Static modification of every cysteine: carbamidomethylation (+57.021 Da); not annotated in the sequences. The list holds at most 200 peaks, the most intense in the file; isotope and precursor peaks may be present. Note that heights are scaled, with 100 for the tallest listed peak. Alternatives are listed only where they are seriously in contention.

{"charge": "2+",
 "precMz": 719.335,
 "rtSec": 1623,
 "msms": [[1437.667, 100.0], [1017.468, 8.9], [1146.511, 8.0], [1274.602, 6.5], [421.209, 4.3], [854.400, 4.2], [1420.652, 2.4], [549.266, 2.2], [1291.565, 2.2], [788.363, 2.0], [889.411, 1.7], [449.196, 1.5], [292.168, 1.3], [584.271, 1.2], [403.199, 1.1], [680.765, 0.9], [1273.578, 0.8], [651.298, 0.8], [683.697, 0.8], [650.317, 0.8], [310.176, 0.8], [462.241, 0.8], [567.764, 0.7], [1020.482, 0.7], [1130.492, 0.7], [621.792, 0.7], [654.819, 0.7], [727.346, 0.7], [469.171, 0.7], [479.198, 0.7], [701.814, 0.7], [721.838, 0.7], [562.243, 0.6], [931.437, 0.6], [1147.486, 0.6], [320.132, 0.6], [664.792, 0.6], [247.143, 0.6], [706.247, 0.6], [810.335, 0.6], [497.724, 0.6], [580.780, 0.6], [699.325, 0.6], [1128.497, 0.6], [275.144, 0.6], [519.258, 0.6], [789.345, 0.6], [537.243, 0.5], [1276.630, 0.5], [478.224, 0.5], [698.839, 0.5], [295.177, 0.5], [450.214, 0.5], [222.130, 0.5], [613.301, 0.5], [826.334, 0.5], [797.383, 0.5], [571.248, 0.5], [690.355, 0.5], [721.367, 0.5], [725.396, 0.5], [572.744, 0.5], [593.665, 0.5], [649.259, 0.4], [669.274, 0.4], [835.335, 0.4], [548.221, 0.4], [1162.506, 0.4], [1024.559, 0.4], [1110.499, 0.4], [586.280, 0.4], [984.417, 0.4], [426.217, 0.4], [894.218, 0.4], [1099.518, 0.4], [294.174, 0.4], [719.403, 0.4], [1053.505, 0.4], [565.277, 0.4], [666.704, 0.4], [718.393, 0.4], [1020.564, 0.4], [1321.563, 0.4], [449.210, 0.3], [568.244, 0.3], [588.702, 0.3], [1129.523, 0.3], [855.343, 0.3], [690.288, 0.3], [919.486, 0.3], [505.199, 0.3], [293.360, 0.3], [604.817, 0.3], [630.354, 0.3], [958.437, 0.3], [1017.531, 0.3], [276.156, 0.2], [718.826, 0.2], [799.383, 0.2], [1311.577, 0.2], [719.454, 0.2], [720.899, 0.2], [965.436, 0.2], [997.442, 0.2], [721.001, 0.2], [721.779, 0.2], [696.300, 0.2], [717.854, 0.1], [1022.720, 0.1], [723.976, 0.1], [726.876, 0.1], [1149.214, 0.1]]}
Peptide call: YKEYGFTSWEK 99%
Mods: none
Molecular formula: C69H92N14O20
Theoretical neutral mass: 1436.6612 Da
Bonds covered: 10 of 10
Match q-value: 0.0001
Measured neutral mass: 1436.655 Da
Stretches of unproven order: none
Annotated peaks:
276.16 → y2
462.24 → y3
549.27 → y4
650.32 → y5
797.38 → y6
854.40 → y7
1017.47 → y8
1146.51 → y9
1274.60 → y10
292.17 → b2
421.21 → b3
584.27 → b4
788.36 → b6
889.41 → b7
1291.57 → b10
1128.50 → y9-H2O
403.20 → b3-H2O
958.44 → b8-H2O
1437.67 → precursor

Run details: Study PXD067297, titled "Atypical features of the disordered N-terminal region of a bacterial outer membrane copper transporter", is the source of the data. The material is from Caulobacter vibrioides NA1000. Conditions of this sample: strain: NA1000; medium: PYE. Digest: trypsin. Recorded on timsTOF Pro.